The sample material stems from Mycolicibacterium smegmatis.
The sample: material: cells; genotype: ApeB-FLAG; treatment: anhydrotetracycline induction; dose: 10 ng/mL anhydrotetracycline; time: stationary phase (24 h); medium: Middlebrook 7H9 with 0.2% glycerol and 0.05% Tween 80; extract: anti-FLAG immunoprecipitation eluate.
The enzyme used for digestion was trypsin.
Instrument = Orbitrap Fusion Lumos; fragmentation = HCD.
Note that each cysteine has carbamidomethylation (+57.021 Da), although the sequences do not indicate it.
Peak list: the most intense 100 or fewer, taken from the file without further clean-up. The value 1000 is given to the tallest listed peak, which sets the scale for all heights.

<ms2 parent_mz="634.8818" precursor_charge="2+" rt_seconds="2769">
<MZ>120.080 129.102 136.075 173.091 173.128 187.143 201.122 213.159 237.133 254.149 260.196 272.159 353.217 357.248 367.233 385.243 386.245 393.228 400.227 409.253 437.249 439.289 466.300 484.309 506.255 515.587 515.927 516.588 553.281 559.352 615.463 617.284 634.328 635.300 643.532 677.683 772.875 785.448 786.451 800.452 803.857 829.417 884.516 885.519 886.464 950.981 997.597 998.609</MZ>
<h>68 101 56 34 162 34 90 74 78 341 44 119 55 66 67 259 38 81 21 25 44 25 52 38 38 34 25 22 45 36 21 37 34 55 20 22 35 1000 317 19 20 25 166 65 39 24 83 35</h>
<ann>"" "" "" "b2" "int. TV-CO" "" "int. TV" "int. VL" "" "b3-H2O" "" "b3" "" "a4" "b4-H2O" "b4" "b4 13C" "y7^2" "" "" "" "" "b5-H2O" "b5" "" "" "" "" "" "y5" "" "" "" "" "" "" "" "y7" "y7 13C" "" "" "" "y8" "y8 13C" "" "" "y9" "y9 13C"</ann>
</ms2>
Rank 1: ATVLVPEAVLTR
Assignment confidence: fairly confident
Alternatives: -
Molecular formula: C57H101N15O17; Monoisotopic mass: 1267.7500 Da; Mass error: -0.7 ppm; Bond coverage: 5 of 11; Organism: Mycolicibacterium smegmatis; Precursor neutral mass: 1267.749 Da